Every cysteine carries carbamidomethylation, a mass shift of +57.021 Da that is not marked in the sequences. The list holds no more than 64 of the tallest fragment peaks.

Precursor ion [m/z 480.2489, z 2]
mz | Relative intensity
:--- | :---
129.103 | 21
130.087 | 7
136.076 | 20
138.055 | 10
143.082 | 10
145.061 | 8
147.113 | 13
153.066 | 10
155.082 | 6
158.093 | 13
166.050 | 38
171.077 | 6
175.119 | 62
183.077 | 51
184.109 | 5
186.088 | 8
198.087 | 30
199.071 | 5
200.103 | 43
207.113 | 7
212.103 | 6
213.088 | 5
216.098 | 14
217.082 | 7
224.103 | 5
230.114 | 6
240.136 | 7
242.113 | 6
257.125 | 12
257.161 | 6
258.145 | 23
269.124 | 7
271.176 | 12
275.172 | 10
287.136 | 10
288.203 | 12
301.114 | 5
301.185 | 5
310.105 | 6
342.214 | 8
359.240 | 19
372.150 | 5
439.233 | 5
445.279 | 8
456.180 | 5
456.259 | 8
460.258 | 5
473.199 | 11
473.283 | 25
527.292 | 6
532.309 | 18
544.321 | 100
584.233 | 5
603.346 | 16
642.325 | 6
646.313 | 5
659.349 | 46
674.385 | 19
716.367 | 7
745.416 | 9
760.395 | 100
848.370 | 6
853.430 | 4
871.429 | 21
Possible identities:
  AQTDANAIR (near certain, 99%)
Chemical formula: C38H66N14O15 | Calculated monoisotopic mass: 958.4832 Da | Error: +0.0 ppm | Intensity explained: 59% | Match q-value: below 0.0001 | From protein: Malonyl CoA-acyl carrier protein transacylase (fabD, B4ETC8) | Protein positions: 236-244 | Protein's organism: Proteus mirabilis | Residues whose order the peaks leave open: A1-Q2
Annotated peaks: 158.09 (y1-NH3), 175.12 (y1), 183.08 (b2-NH3), 186.09 (internal AN), 199.07 (internal TD-H2O), 200.10 (b2), 212.10 (internal QT-H2O), 217.08 (internal TD), 230.11 (internal QT), 257.13 (internal ANA), 271.18 (y2-NH3), 288.20 (y2), 301.11 (internal DAN), 342.21 (y3-NH3), 359.24 (y3), 372.15 (internal DANA), 456.26 (y4-NH3), 473.28 (y4), 527.29 (y5-NH3), 544.32 (y5), 584.23 (b6-NH3), 642.33 (y6-NH3), 659.35 (y6), 760.40 (y7), 871.43 (y8-NH3)

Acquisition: Species in the dataset: Candida albicans and Proteus mirabilis HI4320. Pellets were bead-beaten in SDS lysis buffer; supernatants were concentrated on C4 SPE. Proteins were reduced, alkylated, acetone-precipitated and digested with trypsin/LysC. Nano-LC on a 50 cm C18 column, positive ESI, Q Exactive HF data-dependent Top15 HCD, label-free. Sample details: strain: HI4320; medium: KBM cell culture medium; treatment: none (unconditioned medium); time: 5 h. The proteins had been digested by trypsin. What were the spectra measured on? Q Exactive HF.